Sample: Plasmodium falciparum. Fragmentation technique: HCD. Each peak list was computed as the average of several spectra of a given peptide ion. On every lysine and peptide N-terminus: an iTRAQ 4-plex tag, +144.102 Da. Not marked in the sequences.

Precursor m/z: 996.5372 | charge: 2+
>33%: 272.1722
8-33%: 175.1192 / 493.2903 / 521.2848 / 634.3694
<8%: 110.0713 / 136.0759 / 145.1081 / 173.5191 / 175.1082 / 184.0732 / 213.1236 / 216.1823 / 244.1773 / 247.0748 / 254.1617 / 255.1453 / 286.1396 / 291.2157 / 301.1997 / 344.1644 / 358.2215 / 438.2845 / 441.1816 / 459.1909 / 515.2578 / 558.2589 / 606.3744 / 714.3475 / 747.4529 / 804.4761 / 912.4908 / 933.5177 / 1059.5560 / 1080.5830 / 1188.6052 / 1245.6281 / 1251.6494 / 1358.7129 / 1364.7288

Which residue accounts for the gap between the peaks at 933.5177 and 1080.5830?
gap=147.0653; residue=phenylalanine (F); residue mass=147.0684

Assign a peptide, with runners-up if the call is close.
1. VGGYILGEFGNLIAGDPR [99%]

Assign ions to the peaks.
175.1192 [y1], 272.1722 [y2], 515.2578 [y5], 912.4908 [y9], 1059.5560 [y10], 1188.6052 [y11], 1245.6281 [y12], 1358.7129 [y13], 244.1773 [b1], 301.1997 [b2], 358.2215 [b3], 521.2848 [b4], 634.3694 [b5], 747.4529 [b6], 804.4761 [b7], 933.5177 [b8], 1080.5830 [b9], 1251.6494 [b11], 1364.7288 [b12], 254.1617 [y2-H2O], 255.1453 [y2-NH3], 216.1823 [a1], 493.2903 [a4], 606.3744 [a5], 136.0759 [imm. Y], 145.1081 [cleaved tag]

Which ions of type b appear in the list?
b1, b2, b3, b4, b5, b6, b7, b8, b9, b11 and b12.

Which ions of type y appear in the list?
y1, y2, y5, y9, y10, y11, y12 and y13.

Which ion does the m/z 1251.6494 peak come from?
The identity of the m/z 1251.6494 peak is b11: the first 11 residues (VGGYILGEFGN), charge 1+.